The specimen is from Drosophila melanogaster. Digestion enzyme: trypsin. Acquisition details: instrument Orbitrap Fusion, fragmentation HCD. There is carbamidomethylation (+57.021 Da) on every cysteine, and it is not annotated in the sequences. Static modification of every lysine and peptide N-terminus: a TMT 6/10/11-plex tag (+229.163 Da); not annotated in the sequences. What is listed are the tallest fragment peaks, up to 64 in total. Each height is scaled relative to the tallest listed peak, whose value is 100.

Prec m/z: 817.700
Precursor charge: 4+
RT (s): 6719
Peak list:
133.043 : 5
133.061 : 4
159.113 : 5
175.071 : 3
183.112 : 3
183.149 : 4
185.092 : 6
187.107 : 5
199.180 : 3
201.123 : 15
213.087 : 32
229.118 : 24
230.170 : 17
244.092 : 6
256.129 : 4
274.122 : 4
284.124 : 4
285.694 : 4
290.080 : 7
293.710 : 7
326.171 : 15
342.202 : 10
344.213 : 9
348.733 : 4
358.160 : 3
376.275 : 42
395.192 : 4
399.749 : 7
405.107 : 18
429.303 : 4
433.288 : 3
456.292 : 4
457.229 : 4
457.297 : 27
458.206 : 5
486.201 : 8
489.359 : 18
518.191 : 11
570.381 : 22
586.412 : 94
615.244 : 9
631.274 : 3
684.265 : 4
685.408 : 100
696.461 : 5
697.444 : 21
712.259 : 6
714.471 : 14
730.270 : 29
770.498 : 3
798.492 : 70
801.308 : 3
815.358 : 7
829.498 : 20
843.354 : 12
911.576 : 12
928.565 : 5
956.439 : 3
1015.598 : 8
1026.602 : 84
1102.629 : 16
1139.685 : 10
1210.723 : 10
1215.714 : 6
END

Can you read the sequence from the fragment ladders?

Given a precursor m/z of 817.700 and a charge of 4+, the neutral mass equals 3266.771 Da.

From a start of water plus a proton (19.018), the y ions read from the C-terminal end:
y1 376.275: +357.257 = K(+229.16)
y2 489.359: +113.084 = L/I
y3 586.412: +97.053 = P
y4 714.471: +128.059 = Q
y5 829.498: +115.027 = D
y6 928.565: +99.067 = V
y7 1015.598: +87.033 = S
y8 1102.629: +87.031 = S
y9 1215.714: +113.085 = L/I
The whole peptide (MH+) lies 2052.06 above the last y ion, matching a gap (residues unknown)

With a proton (1.007) as the starting point, the b ladder from the N-terminus reads:
b1 344.213: +343.206 = N with the terminal +229.16
b2 457.297: +113.084 = L/I
b3 570.381: +113.084 = L/I
b4 685.408: +115.027 = D
b5 798.492: +113.084 = L/I
b6 911.576: +113.084 = L/I
b7 1026.602: +115.026 = D
b8 1139.685: +113.083 = L/I
b9 1210.723: +71.038 = A

The complement of y 1215.714 lies 842.35 from b 1210.723: a gap (residues unknown)

That gives NLLDLLDLA[842.35]LSSVDQPLK; these steps do not settle the rest. Mass does not tell L from I, so L stands for either.

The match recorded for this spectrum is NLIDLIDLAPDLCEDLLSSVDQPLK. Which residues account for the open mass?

The gap of 842.35 is PDLC[+57.0215]EDL, calculated 842.348.
Whole peptide: calculated 3266.773 Da, measured 3266.771.

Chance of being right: 0.99
Peak labels:
| m/z | ion |
|---|---|
| 376.275 | y1 |
| 489.359 | y2 |
| 586.412 | y3 |
| 293.710 | y3^2 |
| 714.471 | y4 |
| 829.498 | y5 |
| 928.565 | y6 |
| 1015.598 | y7 |
| 1102.629 | y8 |
| 1215.714 | y9 |
| 344.213 | b1 |
| 457.297 | b2 |
| 570.381 | b3 |
| 685.408 | b4 |
| 798.492 | b5 |
| 911.576 | b6 |
| 1026.602 | b7 |
| 1139.685 | b8 |
| 1210.723 | b9 |
| 696.461 | y4-H2O |
| 697.444 | y4-NH3 |
| 429.303 | a2 |
| 770.498 | a5 |
| 159.113 | internal SV-CO |
| 175.071 | internal SS |
| 183.112 | internal LS-H2O |
| 185.092 | internal PD-CO |
| 187.107 | internal SV |
| 201.123 | internal LS |
| 213.087 | internal PD |
| 229.118 | internal ID |
| 244.092 | internal DQ |
| 274.122 | internal LC |
| 284.124 | internal APD |
| 290.080 | internal CE |
| 326.171 | internal PDL |
| 342.202 | internal LID |
| 358.160 | internal EDL |
| 405.107 | internal CED |
| 457.229 | internal DLID |
| 486.201 | internal PDLC |
| 518.191 | internal DLCE |
| 615.244 | internal PDLCE |
| 730.270 | internal PDLCED |
| 133.043 | imm(C(cam)) |
| 230.170 | cleaved tag |